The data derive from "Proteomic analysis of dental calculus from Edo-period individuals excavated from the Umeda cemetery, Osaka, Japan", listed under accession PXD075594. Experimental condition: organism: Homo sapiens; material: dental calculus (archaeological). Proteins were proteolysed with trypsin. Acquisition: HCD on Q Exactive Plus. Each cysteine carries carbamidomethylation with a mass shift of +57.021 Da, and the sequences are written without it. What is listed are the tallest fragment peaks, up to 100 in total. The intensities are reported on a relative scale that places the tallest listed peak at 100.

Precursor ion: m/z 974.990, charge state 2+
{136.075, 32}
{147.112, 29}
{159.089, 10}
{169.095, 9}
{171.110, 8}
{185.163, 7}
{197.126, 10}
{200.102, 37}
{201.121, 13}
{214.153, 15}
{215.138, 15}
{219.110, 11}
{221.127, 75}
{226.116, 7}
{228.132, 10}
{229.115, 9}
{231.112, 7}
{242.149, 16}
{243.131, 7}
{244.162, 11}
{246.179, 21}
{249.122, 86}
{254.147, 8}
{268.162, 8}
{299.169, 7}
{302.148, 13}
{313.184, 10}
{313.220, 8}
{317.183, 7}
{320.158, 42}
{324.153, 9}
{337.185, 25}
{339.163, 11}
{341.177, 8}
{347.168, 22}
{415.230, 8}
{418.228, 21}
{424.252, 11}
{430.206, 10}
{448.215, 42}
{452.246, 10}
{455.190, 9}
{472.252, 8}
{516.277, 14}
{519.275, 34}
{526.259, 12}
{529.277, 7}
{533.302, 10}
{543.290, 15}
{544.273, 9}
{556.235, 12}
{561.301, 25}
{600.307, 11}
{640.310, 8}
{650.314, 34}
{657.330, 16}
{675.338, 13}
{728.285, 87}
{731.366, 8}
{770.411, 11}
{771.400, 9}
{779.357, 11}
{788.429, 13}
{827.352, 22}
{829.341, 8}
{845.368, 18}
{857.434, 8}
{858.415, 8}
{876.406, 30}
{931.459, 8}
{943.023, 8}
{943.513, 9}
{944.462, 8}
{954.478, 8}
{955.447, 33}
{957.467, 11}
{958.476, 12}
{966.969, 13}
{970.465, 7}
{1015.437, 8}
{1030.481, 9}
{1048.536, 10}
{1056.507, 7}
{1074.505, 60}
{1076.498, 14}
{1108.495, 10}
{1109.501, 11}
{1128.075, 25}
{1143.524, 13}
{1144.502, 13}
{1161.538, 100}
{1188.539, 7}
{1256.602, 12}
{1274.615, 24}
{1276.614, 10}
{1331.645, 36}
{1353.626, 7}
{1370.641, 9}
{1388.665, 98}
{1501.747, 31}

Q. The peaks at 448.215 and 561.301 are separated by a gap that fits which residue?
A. Taking the difference yields 113.086, in agreement with leucine or isoleucine (L/I), residue mass 113.084.

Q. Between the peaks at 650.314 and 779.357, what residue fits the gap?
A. The spacing of 129.043 matches glutamate (E), whose residue mass is 129.043.

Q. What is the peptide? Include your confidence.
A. TFAQLGGLSTPPEMTGDVK
P(correct): 99%

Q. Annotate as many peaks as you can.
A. 147.112 y1, 246.179 y2, 418.228 y4, 519.275 y5, 650.314 y6, 779.357 y7, 876.406 y8, 1074.505 y10, 1161.538 y11, 1274.615 y12, 1331.645 y13, 1388.665 y14, 1501.747 y15, 249.122 b2, 320.158 b3, 448.215 b4, 561.301 b5, 675.338 b7, 788.429 b8, 955.447 y9-H2O, 1056.507 y10-H2O, 1143.524 y11-H2O, 1144.502 y11-NH3, 1256.602 y12-H2O, 1370.641 y14-H2O, 231.112 b2-H2O, 302.148 b3-H2O, 430.206 b4-H2O, 543.290 b5-H2O, 544.273 b5-NH3, 600.307 b6-H2O, 657.330 b7-H2O, 770.411 b8-H2O, 771.400 b8-NH3, 221.127 a2, 533.302 a5, 171.110 internal-LG, 200.102 internal-AQ, 201.121 internal-LS, 214.153 internal-QL-CO, 219.110 internal-FA, 228.132 internal-LGG, 242.149 internal-QL, 299.169 internal-QLG, 313.184 internal-AQL, 324.153 internal-PPE, 347.168 internal-FAQ, 455.190 internal-PPEM

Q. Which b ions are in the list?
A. b2, b3, b4, b5, b7 and b8.

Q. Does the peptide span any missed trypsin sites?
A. None present.

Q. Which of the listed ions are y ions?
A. y1, y2, y4, y5, y6, y7, y8, y10, y11, y12, y13, y14 and y15.

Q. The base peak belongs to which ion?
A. At m/z 1161.538: y11, corresponding to the last 11 residues (STPPEMTGDVK), charge 1+.